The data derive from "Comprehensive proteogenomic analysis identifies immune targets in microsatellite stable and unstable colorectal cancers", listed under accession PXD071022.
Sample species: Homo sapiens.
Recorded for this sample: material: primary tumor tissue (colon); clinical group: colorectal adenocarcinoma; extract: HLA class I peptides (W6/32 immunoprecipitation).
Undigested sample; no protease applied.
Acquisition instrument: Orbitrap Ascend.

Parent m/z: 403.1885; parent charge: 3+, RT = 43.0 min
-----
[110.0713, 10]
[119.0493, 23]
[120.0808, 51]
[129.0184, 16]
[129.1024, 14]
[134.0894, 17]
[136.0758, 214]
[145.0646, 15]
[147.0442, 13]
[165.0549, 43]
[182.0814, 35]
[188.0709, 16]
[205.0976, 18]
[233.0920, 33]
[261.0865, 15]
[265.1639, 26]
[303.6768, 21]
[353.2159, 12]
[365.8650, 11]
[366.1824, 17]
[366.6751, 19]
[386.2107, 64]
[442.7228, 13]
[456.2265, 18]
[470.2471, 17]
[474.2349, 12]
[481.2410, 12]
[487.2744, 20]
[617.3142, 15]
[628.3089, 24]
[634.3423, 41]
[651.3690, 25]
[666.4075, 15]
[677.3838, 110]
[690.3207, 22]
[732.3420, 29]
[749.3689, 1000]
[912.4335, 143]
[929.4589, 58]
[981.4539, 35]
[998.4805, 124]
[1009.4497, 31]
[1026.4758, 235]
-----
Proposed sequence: RSRSFDYNY, confident
Calculated mass: 1206.5418 Da
Intensity explained: 74%
Bond coverage: 5 of 8
Source protein: Serine/arginine-rich splicing factor 10 (SRSF10, O75494)
Protein positions: 130-138
Taxon: Homo sapiens
Order taken from the database: R1-S4
Peak identities:
imm(F): 120.0808
imm(Y): 136.0758
y1: 182.0814
b6-H2O^2: 366.1824
b6-NH3^2: 366.6751
b4-NH3: 470.2471
b4: 487.2744
b5-NH3: 617.3142
b5: 634.3423
b6-NH3: 732.3420
b6: 749.3689
b7: 912.4335
a8: 998.4805
b8-NH3: 1009.4497
b8: 1026.4758